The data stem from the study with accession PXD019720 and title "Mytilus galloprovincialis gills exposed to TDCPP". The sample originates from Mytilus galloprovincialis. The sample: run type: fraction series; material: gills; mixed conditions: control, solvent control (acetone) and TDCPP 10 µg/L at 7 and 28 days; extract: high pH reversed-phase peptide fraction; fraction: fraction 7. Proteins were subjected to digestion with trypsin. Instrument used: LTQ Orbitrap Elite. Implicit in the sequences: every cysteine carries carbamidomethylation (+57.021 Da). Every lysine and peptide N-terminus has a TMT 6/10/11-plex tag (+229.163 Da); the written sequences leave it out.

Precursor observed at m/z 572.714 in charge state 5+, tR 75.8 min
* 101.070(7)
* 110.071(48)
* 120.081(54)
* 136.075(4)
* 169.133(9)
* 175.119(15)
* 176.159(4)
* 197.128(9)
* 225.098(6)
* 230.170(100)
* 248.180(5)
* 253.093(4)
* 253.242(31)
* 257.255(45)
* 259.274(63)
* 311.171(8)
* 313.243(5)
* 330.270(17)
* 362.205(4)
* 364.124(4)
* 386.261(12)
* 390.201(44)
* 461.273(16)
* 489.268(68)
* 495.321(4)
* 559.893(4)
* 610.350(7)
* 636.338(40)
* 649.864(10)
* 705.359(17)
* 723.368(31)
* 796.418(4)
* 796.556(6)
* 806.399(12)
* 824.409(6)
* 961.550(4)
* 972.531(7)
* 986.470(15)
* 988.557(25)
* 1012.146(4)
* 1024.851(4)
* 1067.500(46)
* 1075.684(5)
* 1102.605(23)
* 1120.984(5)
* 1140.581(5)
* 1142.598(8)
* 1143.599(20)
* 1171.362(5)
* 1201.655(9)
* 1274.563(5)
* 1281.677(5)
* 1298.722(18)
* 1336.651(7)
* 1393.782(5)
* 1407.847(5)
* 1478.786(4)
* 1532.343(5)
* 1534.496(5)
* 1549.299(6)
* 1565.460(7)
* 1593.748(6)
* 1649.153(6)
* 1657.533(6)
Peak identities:
175.119 y1 +R
988.557 y6
1102.605 y7 +N
1201.655 y8 +V
1298.722 y9 +P
649.864 y9 2+
390.201 b1 +C
489.268 b2 +V
636.338 b3 +F
723.368 b4 +S
824.409 b5 +T
1067.500 b7 +QD
1281.677 y9-NH3
705.359 b4-H2O
806.399 b5-H2O
362.205 a1
461.273 a2
796.418 a5
169.133 internal PV-CO
197.128 internal PV
225.098 internal DH-CO
253.093 internal DH
311.171 internal PVN
495.321 internal HK
610.350 internal DHK
101.070 imm. Q
110.071 imm. H
120.081 imm. F
230.170 tag ion
Best match: CVFSTQDHKPVNPTEKER - high
Modifications: only the fixed ones | Elemental formula: C116[13C]12H206N31[15N]3O37S | Backbone bonds with an ion: 11 of 17 | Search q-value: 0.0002 | Protein: Protein phosphatase 1B (MGAL_10B087211, A0A8B6FGQ8) | Position in protein: 164-181 | Order not shown by the fragments: Q6-D7, H8-K9, P13-E17